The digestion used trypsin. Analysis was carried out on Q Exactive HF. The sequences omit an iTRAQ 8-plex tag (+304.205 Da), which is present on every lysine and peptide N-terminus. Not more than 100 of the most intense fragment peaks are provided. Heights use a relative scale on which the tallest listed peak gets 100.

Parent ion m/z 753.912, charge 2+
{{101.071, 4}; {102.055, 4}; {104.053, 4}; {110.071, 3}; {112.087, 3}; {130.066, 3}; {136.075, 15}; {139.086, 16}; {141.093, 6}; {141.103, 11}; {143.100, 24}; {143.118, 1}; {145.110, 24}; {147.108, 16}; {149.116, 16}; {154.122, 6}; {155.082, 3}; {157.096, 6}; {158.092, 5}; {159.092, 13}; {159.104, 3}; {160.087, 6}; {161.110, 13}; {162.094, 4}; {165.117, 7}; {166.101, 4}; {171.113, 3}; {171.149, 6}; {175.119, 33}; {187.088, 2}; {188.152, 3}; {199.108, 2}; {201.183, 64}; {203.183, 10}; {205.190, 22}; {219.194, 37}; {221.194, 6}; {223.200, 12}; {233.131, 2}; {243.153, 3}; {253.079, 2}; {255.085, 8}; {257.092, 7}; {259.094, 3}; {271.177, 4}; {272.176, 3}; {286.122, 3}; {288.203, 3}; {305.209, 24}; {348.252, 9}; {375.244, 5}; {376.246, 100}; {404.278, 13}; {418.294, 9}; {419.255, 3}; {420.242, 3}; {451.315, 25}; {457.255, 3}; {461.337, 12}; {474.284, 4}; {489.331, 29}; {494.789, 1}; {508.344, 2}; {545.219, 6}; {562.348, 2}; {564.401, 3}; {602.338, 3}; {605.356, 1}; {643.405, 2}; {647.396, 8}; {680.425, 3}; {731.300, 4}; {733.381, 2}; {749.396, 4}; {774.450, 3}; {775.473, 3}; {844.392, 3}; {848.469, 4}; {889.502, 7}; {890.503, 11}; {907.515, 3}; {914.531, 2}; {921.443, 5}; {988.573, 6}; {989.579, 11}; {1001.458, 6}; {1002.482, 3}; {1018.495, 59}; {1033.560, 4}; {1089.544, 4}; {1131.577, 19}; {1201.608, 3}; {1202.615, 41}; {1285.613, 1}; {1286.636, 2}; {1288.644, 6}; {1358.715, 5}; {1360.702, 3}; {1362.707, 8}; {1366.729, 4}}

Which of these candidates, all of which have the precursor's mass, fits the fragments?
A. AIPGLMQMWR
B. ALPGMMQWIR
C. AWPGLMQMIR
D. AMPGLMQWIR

Best fit: B
The b and y ions that match come to 7 for A, 13 for B, 4 for C and 9 for D.

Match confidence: 0.99
Annotated peaks:
  101.071 Imm-Q
  104.053 Imm-M
  112.087 Imm-R-NH3
  158.092 y1-NH3
  159.092 Imm-W
  175.119 y1
  271.177 y2-NH3
  286.122 int. PGM
  288.203 y2
  348.252 a1
  376.246 b1
  457.255 y3-NH3
  461.337 a2
  474.284 y3
  489.331 b2
  545.219 int. PGMMQ
  602.338 y4
  643.405 b4
  731.300 int. PGMMQW
  733.381 y5
  774.450 b5
  921.443 y7
  1001.458 y8-NH3
  1018.495 y8
  1033.560 b7
  1131.577 y9
  1201.608 b8-H2O
  1202.615 b8-NH3
Probable second peptide in the scan: NVSLGNVLAVAYATQK [z=3] - y1 451.315, b3 605.356, y3 680.425, b6 889.502, b7 988.573